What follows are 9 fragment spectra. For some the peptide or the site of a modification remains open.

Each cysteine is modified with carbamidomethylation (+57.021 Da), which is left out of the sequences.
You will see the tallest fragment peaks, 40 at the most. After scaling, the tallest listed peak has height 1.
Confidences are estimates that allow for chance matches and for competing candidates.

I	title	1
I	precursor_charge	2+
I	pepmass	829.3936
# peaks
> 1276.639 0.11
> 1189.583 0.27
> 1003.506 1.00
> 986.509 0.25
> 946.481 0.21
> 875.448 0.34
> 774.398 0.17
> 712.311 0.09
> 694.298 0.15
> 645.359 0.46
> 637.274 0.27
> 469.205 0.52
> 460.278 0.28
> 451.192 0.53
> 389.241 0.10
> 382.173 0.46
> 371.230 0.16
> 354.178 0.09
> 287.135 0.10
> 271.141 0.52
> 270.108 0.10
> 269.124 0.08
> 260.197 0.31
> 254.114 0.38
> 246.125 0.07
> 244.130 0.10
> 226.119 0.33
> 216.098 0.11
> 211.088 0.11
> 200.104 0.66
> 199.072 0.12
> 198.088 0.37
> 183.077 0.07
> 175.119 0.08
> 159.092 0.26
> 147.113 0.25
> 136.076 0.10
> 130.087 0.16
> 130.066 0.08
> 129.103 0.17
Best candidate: [-17.0265]-QAAQSWGATEGQAELK
Conf.: secure, 99%
Modifications: cyclisation to pyroglutamate on the N-terminus | Protein match: Hyaluronan/mRNA-binding protein domain-containing protein (SMACR_05296, A0A8S8ZNC7) | Organism: Sordaria macrospora
What each peak is:
129.103	y1-H2O+
130.087	y1-NH3+
147.113	y1+
159.092	Imm-W
183.077	b2+
198.088	QS-H2O internal
200.104	AQ internal
216.098	QS internal
226.119	a3+
254.114	b3+
260.197	y2+
269.124	AQS-H2O internal
271.141	AAQ internal
287.135	AQS internal
354.178	a4+
371.230	y3-H2O+
382.173	b4+
389.241	y3+
451.192	b5-H2O+
460.278	y4+
469.205	b5+
637.274	b6-H2O+
645.359	y6+
694.298	b7-H2O+
712.311	b7+
774.398	y7+
875.448	y8+
946.481	y9+
1003.506	y10+
1189.583	y11+

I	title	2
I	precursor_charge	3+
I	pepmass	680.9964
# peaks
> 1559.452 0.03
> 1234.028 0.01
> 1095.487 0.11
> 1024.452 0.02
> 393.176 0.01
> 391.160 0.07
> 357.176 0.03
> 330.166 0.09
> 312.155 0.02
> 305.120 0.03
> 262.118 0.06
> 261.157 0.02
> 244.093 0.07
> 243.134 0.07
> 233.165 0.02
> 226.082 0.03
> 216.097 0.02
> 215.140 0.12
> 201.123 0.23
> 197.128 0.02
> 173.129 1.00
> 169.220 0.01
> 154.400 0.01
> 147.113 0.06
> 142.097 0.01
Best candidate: SLELFNEIAEDKENFDK
Conf.: probable, 90%
Modifications: none | Protein match: Histidine kinase/HSP90-like ATPase domain-containing protein (SMACR_04445, A0A8S8ZWW4) | Organism: Sordaria macrospora
What each peak is:
147.113	y1+
173.129	a2+
201.123	b2+
215.140	LE-CO internal
216.097	NE-CO internal
226.082	NE-H2O internal
233.165	LF-CO internal
243.134	LE internal
244.093	NE internal
261.157	LF internal
262.118	FN internal
312.155	b3-H2O+
330.166	b3+
357.176	NEI internal
391.160	FNE internal
1024.452	y8+
1095.487	y9+

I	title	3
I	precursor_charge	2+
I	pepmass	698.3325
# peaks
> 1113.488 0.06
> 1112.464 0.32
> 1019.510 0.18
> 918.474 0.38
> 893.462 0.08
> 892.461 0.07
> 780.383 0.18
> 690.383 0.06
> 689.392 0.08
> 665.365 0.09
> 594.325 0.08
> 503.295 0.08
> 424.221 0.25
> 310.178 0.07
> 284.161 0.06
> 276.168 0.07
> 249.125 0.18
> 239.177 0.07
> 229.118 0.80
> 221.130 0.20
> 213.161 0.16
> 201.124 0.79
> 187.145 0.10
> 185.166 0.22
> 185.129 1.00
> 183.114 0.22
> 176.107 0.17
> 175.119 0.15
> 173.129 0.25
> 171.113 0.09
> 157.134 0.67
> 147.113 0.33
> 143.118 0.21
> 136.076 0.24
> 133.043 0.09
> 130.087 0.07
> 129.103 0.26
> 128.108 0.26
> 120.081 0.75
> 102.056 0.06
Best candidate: IAVGCDDAGINYK
Conf.: secure, 99%
Modifications: only the fixed ones | Protein match: Ribose 5-phosphate isomerase (SMACR_07349, A0A8S8ZR14) | Organism: Sordaria macrospora
What each peak is:
129.103	y1-H2O+
130.087	y1-NH3+
133.043	Imm-C(cam)
136.076	Imm-Y
147.113	y1+
157.134	a2+
185.129	b2+
310.178	y2+
424.221	y3+
594.325	y5+
665.365	y6+
780.383	y7+
1112.464	y10+

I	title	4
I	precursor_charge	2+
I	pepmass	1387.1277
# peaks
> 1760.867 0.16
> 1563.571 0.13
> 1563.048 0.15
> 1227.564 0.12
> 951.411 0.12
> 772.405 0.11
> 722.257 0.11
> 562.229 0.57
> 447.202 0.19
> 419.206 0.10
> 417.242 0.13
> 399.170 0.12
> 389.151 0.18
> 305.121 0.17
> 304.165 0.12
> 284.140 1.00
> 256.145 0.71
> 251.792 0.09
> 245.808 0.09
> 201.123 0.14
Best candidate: DLCPWYDGPSLLEYLDNM[+15.9949]SALER
Conf.: uncertain, 60%
Alternatives: none of these, uncertain, 40%
What each peak is:
201.123	a2+
304.165	y2+
389.151	b3+
417.242	y3+
951.411	y8+
1227.564	y10+

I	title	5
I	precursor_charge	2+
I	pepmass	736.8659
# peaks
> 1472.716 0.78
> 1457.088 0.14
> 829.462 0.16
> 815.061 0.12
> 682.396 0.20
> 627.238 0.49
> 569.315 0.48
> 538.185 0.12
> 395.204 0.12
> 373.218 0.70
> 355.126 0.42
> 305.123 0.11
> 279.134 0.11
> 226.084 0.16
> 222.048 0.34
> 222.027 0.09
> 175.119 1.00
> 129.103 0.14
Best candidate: [-17.0265]-QNESNAFIGRPTR
Conf.: probable, 90%
Modifications: cyclisation to pyroglutamate on the N-terminus | Protein match: CUE domain-containing protein (SMACR_06723, A0A8S8ZTC6) | Organism: Sordaria macrospora
What each peak is:
175.119	y1+
226.084	b2+
355.126	b3+
373.218	y3+
538.185	b5-H2O+
569.315	y5-NH3+
627.238	b6+
682.396	y6-NH3+
829.462	y7-NH3+

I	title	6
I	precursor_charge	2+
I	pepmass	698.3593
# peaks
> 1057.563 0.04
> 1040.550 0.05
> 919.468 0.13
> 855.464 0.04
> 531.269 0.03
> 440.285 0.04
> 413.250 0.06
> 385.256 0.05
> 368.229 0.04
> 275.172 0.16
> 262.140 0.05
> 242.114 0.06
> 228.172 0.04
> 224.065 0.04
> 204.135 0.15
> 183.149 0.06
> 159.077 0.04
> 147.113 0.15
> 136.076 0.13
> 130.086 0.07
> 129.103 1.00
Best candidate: KVNAPFM[+15.9949]M[+15.9949]AVAGK
Conf.: probable, 90%
Modifications: oxidation on M7 and oxidation on M8 | Protein match: Elongation factor 1-alpha (SMACR_03426, A0A8S8ZCE2) | Organism: Sordaria macrospora
What each peak is:
129.103	y1-H2O+
130.086	y1-NH3+
147.113	y1+
204.135	y2+
228.172	b2+
275.172	y3+
385.256	a4+
413.250	b4+
919.468	y9-CH4SO+

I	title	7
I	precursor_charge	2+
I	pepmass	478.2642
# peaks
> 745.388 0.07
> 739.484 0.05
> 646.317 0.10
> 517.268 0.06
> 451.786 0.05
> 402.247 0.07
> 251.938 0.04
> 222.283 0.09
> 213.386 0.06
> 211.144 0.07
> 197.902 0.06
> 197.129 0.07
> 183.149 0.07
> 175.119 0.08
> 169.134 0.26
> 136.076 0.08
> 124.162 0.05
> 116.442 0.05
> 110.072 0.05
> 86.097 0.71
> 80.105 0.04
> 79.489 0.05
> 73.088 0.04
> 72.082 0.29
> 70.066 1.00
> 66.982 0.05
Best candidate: LPVEDLNR
Conf.: probable, 90%
Modifications: none | Protein match: HbrB protein (SMACR_02302, A0A8S8ZYZ6) | Organism: Sordaria macrospora
What each peak is:
70.066	Imm-P
72.082	Imm-V
86.097	Imm-L/I
169.134	PV-CO internal
175.119	y1+
183.149	a2+
197.129	PV internal
211.144	b2+
402.247	y3+
517.268	y4+
646.317	y5+
745.388	y6+

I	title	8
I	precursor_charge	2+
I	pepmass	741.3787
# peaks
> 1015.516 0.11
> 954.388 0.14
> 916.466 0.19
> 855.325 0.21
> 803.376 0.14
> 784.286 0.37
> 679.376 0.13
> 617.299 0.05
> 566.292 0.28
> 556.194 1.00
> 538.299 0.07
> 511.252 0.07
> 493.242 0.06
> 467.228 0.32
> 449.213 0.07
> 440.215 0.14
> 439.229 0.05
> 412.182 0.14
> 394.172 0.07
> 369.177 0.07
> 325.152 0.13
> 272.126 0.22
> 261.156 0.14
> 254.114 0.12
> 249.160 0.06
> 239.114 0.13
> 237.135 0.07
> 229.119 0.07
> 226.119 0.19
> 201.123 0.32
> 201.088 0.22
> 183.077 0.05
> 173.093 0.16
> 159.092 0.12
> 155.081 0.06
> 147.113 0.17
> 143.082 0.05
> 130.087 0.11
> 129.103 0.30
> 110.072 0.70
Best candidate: DITHVIWNNQNK
Conf.: secure, 99%
Modifications: none | Protein match: AMP-dependent synthetase/ligase domain-containing protein (SMACR_01764, A0A8S9A0U6) | Organism: Sordaria macrospora
What each peak is:
110.072	Imm-H
129.103	y1-H2O+
130.087	y1-NH3+
147.113	y1+
159.092	Imm-W
201.123	a2+
229.119	b2+
237.135	HV internal
239.114	TH internal
261.156	y2+
439.229	a4+
449.213	b4-H2O+
467.228	b4+
538.299	a5+
566.292	b5+
617.299	y5+
679.376	b6+
803.376	y6+
916.466	y7+
1015.516	y8+

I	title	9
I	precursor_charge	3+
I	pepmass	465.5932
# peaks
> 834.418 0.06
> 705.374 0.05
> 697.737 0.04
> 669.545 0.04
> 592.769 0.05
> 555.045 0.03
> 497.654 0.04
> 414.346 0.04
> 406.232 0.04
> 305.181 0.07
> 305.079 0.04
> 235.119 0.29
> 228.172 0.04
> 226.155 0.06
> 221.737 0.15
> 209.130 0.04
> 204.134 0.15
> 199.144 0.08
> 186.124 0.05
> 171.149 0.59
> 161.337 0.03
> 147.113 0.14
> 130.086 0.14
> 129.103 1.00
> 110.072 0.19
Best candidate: VVKPHEADLTTGK
Conf.: secure, 99%
Modifications: none | Protein match: Amino acid permease/ SLC12A domain-containing protein (SMACR_09625, A0A8S8ZFP5) | Organism: Sordaria macrospora
What each peak is:
110.072	Imm-H
129.103	y1-H2O+
130.086	y1-NH3+
147.113	y1+
171.149	a2+
186.124	y2-H2O+
199.144	b2+
204.134	y2+
226.155	KP internal
228.172	VK internal
235.119	PH internal
305.181	y3+
406.232	y4+
705.374	y7+
834.418	y8+

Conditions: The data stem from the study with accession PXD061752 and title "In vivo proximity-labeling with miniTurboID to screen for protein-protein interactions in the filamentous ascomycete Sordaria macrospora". The sample analysed here came from Sordaria macrospora. The peptides result from digestion with trypsin. Instrument: Q Exactive HF. Fragment m/z values are singly charged equivalents where a charge could be assigned, and as recorded otherwise.